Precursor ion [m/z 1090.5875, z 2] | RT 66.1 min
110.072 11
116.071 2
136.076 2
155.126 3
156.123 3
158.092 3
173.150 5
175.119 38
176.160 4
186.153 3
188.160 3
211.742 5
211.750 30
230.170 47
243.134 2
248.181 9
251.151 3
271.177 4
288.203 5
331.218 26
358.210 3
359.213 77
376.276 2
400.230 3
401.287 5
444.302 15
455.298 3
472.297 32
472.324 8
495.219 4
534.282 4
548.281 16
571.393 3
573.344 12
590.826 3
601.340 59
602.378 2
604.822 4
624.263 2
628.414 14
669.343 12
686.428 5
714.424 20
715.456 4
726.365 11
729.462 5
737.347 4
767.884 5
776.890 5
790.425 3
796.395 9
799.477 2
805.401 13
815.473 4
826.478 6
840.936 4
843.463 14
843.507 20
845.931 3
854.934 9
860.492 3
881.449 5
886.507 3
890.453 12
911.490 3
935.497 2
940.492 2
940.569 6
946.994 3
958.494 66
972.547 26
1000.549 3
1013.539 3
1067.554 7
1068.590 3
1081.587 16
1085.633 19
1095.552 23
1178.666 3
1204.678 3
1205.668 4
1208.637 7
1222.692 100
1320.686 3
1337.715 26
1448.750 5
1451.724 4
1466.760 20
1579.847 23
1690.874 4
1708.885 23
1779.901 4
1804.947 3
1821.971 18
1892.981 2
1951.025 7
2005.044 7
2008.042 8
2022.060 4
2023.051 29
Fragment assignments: y1 +R (175.119), y2 +I (288.203), y3 +L (401.287), y4 +A (472.324), y5 +V (571.393), y6 +G (628.414), y7 +T (729.462), y8 +N (843.507), y9 +E (972.547), y10 +I (1085.633), y11 +H (1222.692), y12 +D (1337.715), y13 +E (1466.760), y14 +L (1579.847), y14++ (790.425), y16 +IE (1821.971), y16++ (911.490), b1 +(tmt)-E (359.213), b2 +I (472.297), b3 +E (601.340), b4 +L (714.424), b5 +E (843.463), b6 +D (958.494), b7 +H (1095.552), b8 +I (1208.637), b8++ (604.822), b9++ +E (669.343), b10 +N (1451.724), b10++ (726.365), b11++ +T (776.890), b12++ +G (805.401), b13++ +V (854.934), b14 +A (1779.901), b14++ (890.453), b15 +L (1892.981), b15++ (946.994), y1-NH3 (158.092), y2-NH3 (271.177), y4-NH3 (455.298), y8-NH3 (826.478), y11-H2O (1204.678), y11-NH3 (1205.668), y12-NH3 (1320.686), y13-H2O (1448.750), y16-NH3 (1804.947), b6-H2O (940.492), b11-H2O++ (767.884), b12-H2O++ (796.395), b13-H2O++ (845.931), b14-H2O++ (881.449), a1 (331.218), a2 (444.302), a3 (573.344), a4 (686.428), a5 (815.473), a7 (1067.554), prec-H2O++ (1081.587), internal-IE (243.134), internal-HI (251.151), internal-LEDH (495.219), immonium H (110.072), intact tag (230.170)
Proposed sequence: (tmt)-EIELEDHIENTGVALIR
P(correct): 99%
Molecular formula: C92[13C]4H159N24[15N]O32
Calculated monoisotopic mass: 2179.1688 Da
Precursor error: -3.8 ppm
Explained intensity: 80%
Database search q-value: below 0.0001
Observed mass: 2179.160 Da

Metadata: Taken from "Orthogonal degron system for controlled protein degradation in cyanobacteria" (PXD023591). The sample was obtained from Synechococcus elongatus PCC 7942 = FACHB-805. The sample: strain: PCC 7942; method: TMT labelling, nanoLC-MS/MS Q Exactive HF-X, HCD DDA; mixed conditions: uninduced, 2 h induced, 4 h induced degron system (3 replicates each). Protein cleavage by trypsin.